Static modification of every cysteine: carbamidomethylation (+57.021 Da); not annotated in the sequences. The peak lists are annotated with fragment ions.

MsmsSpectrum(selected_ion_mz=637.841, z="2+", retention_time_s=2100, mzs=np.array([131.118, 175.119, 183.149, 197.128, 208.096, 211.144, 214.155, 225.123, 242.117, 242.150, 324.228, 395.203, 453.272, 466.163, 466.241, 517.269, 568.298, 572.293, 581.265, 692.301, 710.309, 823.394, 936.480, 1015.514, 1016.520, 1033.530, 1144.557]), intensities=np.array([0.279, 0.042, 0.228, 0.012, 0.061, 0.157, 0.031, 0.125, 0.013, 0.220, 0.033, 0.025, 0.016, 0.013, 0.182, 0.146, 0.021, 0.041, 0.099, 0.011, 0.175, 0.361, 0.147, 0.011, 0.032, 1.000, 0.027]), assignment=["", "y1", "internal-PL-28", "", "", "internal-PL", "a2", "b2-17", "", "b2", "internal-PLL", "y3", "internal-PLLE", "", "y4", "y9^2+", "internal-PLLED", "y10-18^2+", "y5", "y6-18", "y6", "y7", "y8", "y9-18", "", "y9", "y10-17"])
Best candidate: LQPLLEDAGYR
Conf.: 0.99
Competing matches: none in contention
Modifications: none; Formula: C57H91N15O18; Intensity explained: 88%; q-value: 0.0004; Organism: Olea europaea; Residues the ladder does not order: L1-Q2, G9-Y10

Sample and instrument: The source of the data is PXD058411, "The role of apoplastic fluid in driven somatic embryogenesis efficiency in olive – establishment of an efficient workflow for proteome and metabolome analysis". This one is from Olea europaea subsp. europaea. Conditions of this sample: strain: cultivar Galega vulgar, embryogenic line; material: conditioned culture medium (secretome). Peptides were produced with trypsin as the protease. Tandem mass spectra were obtained on Orbitrap Exploris 240.